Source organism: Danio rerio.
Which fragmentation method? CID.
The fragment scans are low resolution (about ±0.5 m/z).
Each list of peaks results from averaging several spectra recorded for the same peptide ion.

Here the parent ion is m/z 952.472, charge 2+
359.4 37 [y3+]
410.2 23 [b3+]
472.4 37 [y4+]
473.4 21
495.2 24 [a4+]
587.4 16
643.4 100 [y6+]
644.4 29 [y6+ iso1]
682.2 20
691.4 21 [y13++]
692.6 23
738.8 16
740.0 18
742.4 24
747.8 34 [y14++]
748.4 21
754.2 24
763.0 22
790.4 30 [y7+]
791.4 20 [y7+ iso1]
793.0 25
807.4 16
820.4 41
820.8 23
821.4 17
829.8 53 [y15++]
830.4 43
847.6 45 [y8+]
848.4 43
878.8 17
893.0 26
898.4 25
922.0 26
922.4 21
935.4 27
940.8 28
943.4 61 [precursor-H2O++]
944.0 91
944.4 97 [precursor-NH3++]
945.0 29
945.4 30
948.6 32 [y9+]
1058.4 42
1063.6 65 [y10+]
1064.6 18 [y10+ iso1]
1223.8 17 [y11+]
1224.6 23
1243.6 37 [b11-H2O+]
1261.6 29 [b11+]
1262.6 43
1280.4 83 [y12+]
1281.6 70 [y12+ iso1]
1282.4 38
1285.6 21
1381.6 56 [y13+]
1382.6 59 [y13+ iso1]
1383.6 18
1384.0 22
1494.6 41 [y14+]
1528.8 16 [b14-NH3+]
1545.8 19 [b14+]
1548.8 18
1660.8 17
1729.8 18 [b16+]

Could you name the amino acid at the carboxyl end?
Arginine (R)

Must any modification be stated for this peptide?
Yes, specifically carbamidomethylation on C7.

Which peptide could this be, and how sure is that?
FVYITGC[Carbamidomethyl]DTGFGNLLAR (0.99)

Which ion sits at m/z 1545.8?
What appears at m/z 1545.8 is b14+, namely the first 14 residues (FVYITGCDTGFGNL), charge 1+.

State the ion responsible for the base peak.
The annotation at m/z 643.4 is y6+, which stands for the last 6 residues (GNLLAR), charge 1+.

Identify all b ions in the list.
b3, b11, b14 and b16.

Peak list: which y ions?
y3, y4, y6, y7, y8, y9, y10, y11, y12, y13, y14 and y15.